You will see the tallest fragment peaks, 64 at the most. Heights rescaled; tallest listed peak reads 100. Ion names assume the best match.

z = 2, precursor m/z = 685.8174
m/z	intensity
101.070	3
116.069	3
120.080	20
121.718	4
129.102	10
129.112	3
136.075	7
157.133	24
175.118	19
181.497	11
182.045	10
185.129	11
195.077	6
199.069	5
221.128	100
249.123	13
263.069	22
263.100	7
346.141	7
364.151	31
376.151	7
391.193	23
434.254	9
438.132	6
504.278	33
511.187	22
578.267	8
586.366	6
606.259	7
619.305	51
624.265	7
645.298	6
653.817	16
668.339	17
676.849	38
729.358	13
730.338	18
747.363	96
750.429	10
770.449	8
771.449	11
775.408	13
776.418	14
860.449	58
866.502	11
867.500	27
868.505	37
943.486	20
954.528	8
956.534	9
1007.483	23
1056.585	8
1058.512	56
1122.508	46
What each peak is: y1 +R at 175.12, y3 +SE at 391.19, y4 +L at 504.28, y5 +D at 619.31, y6 +Q at 747.36, y7 +I at 860.45, y8 +M[+15.9949] at 1007.48, y9 +D at 1122.51, b2 +TF at 249.12, b3 +D at 364.15, b4 +M[+15.9949] at 511.19, b5 +I at 624.27, y6-H2O at 729.36, y6-NH3 at 730.34, y8-CH4SO at 943.49, y9-CH4SO at 1058.51, b3-H2O at 346.14, b5-H2O at 606.26, a2 at 221.13, precursor-CH4SO^2+ at 653.82, internal-DM[+15.9949] at 263.07, internal-DM[+15.9949]I at 376.15, imm Q at 101.07, imm F at 120.08, imm R at 129.11
Peptide call: TFDM[+15.9949]IQDLSER
Probability correct: 99%
Molecular formula: C57H91N15O22S | Species: Pisum sativum

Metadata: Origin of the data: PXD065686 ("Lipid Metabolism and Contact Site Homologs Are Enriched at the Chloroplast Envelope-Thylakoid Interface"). Species of origin: Lathyrus oleraceus. Sample conditions: material: chloroplast membrane fraction; extract: sucrose gradient membrane fraction, in-gel tryptic digest. Digested with trypsin. The instrument used was Orbitrap Eclipse.